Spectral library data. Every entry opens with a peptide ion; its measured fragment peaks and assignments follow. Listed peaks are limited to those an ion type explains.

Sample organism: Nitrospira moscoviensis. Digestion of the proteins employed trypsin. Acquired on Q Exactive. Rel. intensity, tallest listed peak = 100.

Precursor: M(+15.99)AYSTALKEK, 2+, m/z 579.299
84.045;12 imm. E-H2O | 84.082;89 imm. K-NH3 | 86.097;37 imm. L/I | 102.056;8 imm. E | 129.103;100 y1-H2O | 130.087;24 y1-NH3 | 136.076;40 imm. Y | 147.113;29 y1 |
155.082;10 b2-CH4SO | 191.085;42 a2 | 219.080;25 b2 | 258.146;11 y2-H2O | 276.158;7 y2 | 318.145;9 b3-CH4SO | 382.144;11 b3 | 404.250;10 y3 |
588.368;5 y5 | 689.419;8 y6 | 776.454;20 y7 | 939.504;11 y8
Conf.: 0.99

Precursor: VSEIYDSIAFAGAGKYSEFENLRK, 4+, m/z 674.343
186.124;62 int GK | 187.108;58 b2 | 189.087;31 int SE-CO | 191.118;42 int AF-CO | 199.071;21 int SE-H2O | 201.124;34 int SI | 215.139;65 int EI-CO | 217.082;90 int SE |
219.114;27 int AF | 243.134;27 int EI | 279.098;44 int YD | 298.141;100 b3-H2O | 316.151;49 b3 | 330.166;31 int SEI | 348.119;41 int YDS-H2O | 366.131;36 int YDS |
387.189;20 int DSIA | 530.345;28 y4 | 659.389;27 y5 | 685.851;27 y11++ | 721.367;24 y12++ | 749.888;43 y13++ | 785.411;58 y14++ | 806.450;35 y6 |
858.936;39 y15++ | 859.441;49 y15++ isotope | 894.455;80 y16++ | 935.498;19 y7 | 1022.528;74 y8 | 1185.593;95 y9 | 1370.704;38 y11 | 1498.769;31 y13 |
1569.787;21 y14
Conf.: 0.99

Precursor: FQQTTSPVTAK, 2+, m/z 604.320
84.045;17 imm. Q-NH3 | 84.082;100 imm. K-NH3 | 101.071;20 imm. Q | 120.081;88 imm. F | 129.103;95 y1-H2O | 130.087;24 y1-NH3 | 147.113;43 y1 | 276.135;21 b2 |
319.197;10 y3 | 515.320;18 y5 | 602.347;9 y6 | 804.438;9 y8
Conf.: 0.99

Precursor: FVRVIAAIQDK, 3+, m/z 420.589
101.072;25 imm. Q | 112.088;9 imm. R-NH3 | 120.081;100 imm. F | 129.103;56 y1-H2O | 130.087;25 y1-NH3 | 147.113;29 y1 | 157.134;17 int IA-CO | 185.129;6 int IA |
219.149;12 a2 | 244.093;12 int QD | 262.140;28 y2 | 372.188;21 y3-H2O | 373.172;25 y3-NH3 | 390.198;12 y3 | 403.246;37 b3 | 502.315;27 b4 |
574.320;14 y5 | 615.400;17 b5 | 645.357;11 y6 | 686.438;15 b6 | 757.477;9 b7
Conf.: 0.99